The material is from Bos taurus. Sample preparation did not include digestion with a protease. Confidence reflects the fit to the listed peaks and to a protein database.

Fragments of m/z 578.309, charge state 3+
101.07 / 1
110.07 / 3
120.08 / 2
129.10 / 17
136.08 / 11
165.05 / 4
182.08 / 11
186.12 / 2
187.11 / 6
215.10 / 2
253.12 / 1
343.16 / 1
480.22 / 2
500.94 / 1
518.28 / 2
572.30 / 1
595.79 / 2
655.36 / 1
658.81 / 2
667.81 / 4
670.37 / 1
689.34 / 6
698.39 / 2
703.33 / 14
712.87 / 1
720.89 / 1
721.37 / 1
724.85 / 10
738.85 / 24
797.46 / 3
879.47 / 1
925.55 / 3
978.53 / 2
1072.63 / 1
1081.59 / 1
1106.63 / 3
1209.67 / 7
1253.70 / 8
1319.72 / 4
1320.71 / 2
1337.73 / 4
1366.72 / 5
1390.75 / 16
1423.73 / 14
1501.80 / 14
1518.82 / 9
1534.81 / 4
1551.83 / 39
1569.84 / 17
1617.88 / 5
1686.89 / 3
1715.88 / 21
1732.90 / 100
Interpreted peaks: 101.07 imm(Q) | 110.07 imm(H) | 120.08 imm(F) | 136.08 imm(Y) | 182.08 y1 | 187.11 a2 | 215.10 b2 | 343.16 b3 | 480.22 b4 | 572.30 parent-H2O^3 | 879.47 y8 | 978.53 y9 | 1106.63 y10 | 1253.70 y11 | 1366.72 b12 | 1390.75 y12 | 1423.73 b13 | 1501.80 y13-NH3 | 1518.82 y13 | 1534.81 b14-NH3 | 1551.83 b14 | 1617.88 y14 | 1732.90 parent
Leading candidate: DVQHFKVLRDGAGKY (high, 99%)
Modifications: none; Theoretical neutral mass: 1731.9057 Da; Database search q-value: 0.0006; From protein: Growth factor receptor-bound protein 2 (GRB2, Q3T0F9); Position in protein: 104-118; Organism: Bos taurus; Observed mass: 1731.905 Da; Order not fixed by the main ion series: L8-A12